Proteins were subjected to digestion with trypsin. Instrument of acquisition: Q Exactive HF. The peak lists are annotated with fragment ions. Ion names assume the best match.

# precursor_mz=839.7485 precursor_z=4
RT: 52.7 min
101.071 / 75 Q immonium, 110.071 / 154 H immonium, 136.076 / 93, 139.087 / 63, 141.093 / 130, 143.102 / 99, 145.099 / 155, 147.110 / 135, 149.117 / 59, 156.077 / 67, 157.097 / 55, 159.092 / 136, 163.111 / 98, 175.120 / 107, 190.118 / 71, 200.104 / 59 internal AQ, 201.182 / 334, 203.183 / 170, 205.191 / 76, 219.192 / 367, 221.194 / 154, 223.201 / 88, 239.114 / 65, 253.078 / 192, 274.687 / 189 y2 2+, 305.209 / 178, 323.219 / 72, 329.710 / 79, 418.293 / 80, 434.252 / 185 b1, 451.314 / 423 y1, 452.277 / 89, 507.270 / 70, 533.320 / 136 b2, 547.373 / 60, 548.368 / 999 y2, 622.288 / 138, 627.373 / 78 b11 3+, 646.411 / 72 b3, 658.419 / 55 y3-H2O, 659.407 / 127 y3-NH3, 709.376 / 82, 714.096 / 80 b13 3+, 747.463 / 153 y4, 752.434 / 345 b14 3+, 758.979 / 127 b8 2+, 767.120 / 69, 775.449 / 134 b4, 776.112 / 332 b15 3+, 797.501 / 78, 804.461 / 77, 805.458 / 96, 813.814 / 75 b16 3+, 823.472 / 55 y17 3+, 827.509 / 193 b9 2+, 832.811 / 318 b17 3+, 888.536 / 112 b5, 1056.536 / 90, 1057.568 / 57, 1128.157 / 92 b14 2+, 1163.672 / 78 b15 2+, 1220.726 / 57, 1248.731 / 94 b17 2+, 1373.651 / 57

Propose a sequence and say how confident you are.
[+304.2054]-EVIELPVK[+304.2054]HPELFDALGIAQPK[+304.2054]
Reliability: confident, 99%

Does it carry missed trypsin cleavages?
Yes: after K8 (1 in all).

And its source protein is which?
AAA+ ATPase domain-containing protein (C7M84_003186, A0A3R7MCD0), residues 37 to 58.